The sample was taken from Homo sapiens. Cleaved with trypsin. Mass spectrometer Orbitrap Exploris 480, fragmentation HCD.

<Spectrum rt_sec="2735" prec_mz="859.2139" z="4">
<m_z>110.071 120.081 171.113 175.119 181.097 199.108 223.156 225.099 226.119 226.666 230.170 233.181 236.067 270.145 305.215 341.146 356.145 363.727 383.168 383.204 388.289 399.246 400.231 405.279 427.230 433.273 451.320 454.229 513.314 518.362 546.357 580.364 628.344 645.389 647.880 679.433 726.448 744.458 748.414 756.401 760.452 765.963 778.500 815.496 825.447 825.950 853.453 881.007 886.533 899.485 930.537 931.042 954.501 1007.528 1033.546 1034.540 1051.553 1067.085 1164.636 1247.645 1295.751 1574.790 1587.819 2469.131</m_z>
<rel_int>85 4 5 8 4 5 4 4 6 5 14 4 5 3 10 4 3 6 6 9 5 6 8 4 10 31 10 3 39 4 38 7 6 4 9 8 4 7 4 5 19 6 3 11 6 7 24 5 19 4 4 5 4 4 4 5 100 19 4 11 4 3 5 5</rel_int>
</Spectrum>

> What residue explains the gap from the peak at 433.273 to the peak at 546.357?
The peaks are 113.084 apart, matching leucine or isoleucine (L/I) with residue mass 113.084.

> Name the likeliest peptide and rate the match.
[TMTpro]-QLPTAAPDK[TMTpro]TEVTGDHIPTPQDLPQR
How sure: 99%

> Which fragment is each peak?
110.071: imm(H) | 171.113: int. PT-CO | 175.119: y1 | 181.097: int. PT-H2O | 199.108: int. PT | 226.119: int. PQ | 270.145: int. PTA | 305.215: intact tag | 341.146: int. PQD | 383.204: y3-NH3 | 400.231: y3 | 405.279: a1 | 427.230: y7^2+ | 433.273: b1 | 454.229: int. PQDL | 513.314: y4 | 518.362: a2 | 546.357: b2 | 628.344: y5 | 645.389: int. PDK[TMTpro] | 726.448: b4-H2O | 744.458: b4 | 756.401: y6 | 765.963: b9^2+ | 815.496: b5 | 853.453: y7 | 881.007: b11^2+ | 886.533: b6 | 930.537: b12^2+ | 931.042: b12^2+ M+1 | 954.501: y8 | 1033.546: y9-H2O | 1051.553: y9 | 1067.085: b15^2+ | 1164.636: y10 | 1574.790: y14